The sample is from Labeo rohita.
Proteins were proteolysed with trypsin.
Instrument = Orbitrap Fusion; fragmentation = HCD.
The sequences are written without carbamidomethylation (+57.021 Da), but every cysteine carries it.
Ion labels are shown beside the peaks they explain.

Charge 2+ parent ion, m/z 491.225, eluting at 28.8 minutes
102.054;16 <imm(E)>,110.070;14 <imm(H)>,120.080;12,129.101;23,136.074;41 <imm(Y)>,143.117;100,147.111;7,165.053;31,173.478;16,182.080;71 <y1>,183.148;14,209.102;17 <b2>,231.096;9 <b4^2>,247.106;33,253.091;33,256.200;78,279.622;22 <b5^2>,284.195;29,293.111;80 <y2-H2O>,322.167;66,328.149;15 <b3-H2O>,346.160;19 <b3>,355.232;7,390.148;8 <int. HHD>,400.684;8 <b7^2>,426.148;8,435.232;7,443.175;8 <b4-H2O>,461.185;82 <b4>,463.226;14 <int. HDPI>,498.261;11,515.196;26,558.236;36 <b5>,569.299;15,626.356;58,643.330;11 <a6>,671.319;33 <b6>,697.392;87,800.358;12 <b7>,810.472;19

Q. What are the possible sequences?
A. AHHDPIEY (99%)

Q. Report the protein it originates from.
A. Cystatin-B (ROHU_014769, A0A498NT37), residues 92 to 99 (shared; other genes: 2).